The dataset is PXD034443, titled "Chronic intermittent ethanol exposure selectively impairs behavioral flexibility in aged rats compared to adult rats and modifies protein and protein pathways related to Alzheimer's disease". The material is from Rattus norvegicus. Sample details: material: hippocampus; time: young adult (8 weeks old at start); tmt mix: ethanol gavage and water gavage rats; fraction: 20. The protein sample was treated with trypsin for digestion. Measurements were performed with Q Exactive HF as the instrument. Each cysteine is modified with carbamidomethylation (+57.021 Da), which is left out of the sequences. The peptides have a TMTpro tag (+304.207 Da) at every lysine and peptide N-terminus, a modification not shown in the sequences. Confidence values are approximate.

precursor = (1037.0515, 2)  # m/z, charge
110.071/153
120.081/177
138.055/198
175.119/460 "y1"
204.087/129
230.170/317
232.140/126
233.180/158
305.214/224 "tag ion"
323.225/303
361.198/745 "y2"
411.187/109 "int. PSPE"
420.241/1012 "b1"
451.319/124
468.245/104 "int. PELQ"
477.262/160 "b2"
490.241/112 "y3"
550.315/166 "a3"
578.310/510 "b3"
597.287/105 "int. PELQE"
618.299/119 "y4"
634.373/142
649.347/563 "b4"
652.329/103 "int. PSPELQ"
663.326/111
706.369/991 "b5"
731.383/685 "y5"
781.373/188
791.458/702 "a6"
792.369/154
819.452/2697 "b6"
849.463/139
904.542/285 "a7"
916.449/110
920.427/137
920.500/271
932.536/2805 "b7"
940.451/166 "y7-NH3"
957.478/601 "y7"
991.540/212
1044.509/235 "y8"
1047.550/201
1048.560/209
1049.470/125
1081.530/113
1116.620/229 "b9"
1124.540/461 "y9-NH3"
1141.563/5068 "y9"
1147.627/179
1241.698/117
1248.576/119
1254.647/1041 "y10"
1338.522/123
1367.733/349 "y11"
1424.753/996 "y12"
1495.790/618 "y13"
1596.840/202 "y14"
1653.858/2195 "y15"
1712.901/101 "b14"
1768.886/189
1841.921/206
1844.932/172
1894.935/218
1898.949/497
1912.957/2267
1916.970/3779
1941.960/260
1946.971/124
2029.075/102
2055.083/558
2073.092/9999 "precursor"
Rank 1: N(+0.98)GTAGLIPSPELQEWR, confident
Theoretical neutral mass: 2072.0863 Da | Matched intensity: 73% | Bonds covered: 14 of 15 | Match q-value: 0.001 | Source protein: Peripheral plasma membrane protein CASK (Cask, Q62915) | Position in protein: 654-669 | Species: Rattus norvegicus | Neutral mass: 2072.088 Da | Stretches of unproven order: P10-E11